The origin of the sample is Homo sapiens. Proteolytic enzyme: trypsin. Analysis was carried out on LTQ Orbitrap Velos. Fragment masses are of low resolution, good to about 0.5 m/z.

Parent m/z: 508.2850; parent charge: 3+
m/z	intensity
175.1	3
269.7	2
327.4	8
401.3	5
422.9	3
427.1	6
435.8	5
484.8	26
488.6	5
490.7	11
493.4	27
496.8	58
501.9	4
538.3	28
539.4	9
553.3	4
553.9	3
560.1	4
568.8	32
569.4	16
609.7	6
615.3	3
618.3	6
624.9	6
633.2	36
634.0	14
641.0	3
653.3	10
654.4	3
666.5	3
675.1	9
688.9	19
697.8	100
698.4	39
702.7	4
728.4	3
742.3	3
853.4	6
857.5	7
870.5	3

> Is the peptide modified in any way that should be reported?
Modifications to report: none.

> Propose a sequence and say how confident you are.
KEEIRVDDHIIR
Reliability: very strong, 99%

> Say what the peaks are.
y1 175.1
y4++ 269.7
y5++ 327.4
y3 401.3
b7++ 435.8
b8++ 493.4
y4 538.3
y4 13C 539.4
y9++ 568.8
b10++ 618.3
y10++ 633.2
y5 653.3
y5 13C 654.4
b11++ 675.1
y11-H2O++ 688.9
y11++ 697.8
b7-NH3 853.4
b7 870.5

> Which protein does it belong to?
Semaphorin-3A (SEMA3A, Q14563), residues 618 to 629.

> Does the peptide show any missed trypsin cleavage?
2 left uncut: after K1 and R5.

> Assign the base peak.
The signal at m/z 697.8 is annotated y11++: the last 11 residues (EEIRVDDHIIR), charge 2+.

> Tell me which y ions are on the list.
y1, y3, y4, y5, y9, y10 and y11.